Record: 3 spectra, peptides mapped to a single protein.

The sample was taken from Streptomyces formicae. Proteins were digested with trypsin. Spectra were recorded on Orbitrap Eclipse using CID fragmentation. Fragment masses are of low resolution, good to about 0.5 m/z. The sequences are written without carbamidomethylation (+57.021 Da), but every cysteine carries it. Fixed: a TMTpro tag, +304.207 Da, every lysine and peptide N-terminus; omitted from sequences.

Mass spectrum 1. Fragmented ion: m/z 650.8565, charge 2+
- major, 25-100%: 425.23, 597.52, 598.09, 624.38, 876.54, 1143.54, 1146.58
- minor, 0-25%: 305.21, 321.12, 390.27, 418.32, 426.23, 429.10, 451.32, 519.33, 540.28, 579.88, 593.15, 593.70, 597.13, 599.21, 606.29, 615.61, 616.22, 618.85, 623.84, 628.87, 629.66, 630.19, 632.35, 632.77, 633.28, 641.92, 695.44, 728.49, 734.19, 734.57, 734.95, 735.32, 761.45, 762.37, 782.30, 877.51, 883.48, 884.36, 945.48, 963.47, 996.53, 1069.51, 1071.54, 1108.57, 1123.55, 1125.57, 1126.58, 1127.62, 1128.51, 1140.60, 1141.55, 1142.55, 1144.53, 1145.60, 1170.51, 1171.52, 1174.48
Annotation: 390.27 -> a1, 418.32 -> b1, 425.23 -> y3, 426.23 -> y3 M+1, 519.33 -> b2, 540.28 -> y4, 632.35 -> b3, 641.92 -> precursor-H2O^2, 761.45 -> b4, 762.37 -> b4 M+1, 782.30 -> y6, 876.54 -> b5, 877.51 -> b5 M+1, 883.48 -> y7, 884.36 -> y7 M+1, 945.48 -> b6-H2O, 963.47 -> b6, 1108.57 -> b7-H2O, 1126.58 -> b7, 1127.62 -> b7 M+1
Top hit: LTIEDSYR
Posterior probability: 0.99

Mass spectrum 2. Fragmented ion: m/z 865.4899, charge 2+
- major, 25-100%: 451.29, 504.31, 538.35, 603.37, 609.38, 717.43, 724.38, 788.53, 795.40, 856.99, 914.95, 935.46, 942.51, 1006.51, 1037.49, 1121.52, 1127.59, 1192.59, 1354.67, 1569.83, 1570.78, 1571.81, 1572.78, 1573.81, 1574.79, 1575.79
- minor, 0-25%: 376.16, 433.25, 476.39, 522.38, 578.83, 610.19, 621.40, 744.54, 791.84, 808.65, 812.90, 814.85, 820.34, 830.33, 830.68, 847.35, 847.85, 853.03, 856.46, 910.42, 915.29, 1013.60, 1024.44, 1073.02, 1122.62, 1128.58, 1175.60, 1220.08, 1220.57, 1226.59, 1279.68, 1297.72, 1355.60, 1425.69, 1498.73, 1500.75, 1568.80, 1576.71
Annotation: 376.16 -> b1, 433.25 -> b2, 451.29 -> y1, 476.39 -> a3, 504.31 -> b3, 538.35 -> y2, 603.37 -> b4, 609.38 -> y3, 610.19 -> y3 M+1, 717.43 -> b5, 724.38 -> y4, 788.53 -> b6, 795.40 -> y5, 856.46 -> precursor-H2O^2, 935.46 -> b7, 942.51 -> y6, 1006.51 -> b8, 1013.60 -> y7, 1121.52 -> b9, 1122.62 -> b9 M+1, 1127.59 -> y8, 1128.58 -> y8 M+1, 1175.60 -> b10-NH3, 1192.59 -> b10, 1226.59 -> y9, 1279.68 -> b11, 1297.72 -> y10, 1354.67 -> y11, 1355.60 -> y11 M+1
Top hit: AGAVNAFADASK
Posterior probability: 0.99

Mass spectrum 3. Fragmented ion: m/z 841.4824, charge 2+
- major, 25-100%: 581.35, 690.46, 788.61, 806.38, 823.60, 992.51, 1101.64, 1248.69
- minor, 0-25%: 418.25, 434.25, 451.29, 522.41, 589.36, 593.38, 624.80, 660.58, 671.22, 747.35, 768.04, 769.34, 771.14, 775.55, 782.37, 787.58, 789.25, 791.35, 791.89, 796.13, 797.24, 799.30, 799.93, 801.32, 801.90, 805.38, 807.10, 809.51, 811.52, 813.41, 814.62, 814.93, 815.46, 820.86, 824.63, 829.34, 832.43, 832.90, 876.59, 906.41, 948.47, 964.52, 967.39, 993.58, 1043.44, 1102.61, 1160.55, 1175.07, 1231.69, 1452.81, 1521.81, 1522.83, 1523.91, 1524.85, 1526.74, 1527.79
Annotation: 434.25 -> b1, 451.29 -> y1, 522.41 -> y2, 581.35 -> b2, 593.38 -> y3, 624.80 -> y8^2, 690.46 -> y4, 806.38 -> b4, 832.43 -> precursor-H2O^2, 876.59 -> y5, 964.52 -> a5, 992.51 -> b5, 993.58 -> b5 M+1, 1101.64 -> y7, 1102.61 -> y7 M+1, 1160.55 -> b7, 1231.69 -> b8, 1248.69 -> y8
Top hit: EFPQWPAAK
Posterior probability: 0.99

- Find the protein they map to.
  ABC transporter (Iron.B12.siderophore.hemin), periplasmic substrate-binding component (KY5_0613c, A0A291Q1L7).

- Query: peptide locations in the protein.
  LTIEDSYR (180-187), AGAVNAFADASK (258-269), EFPQWPAAK (308-316).

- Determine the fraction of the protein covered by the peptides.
  The coverage comes to 29 of 349 residues, or 8%.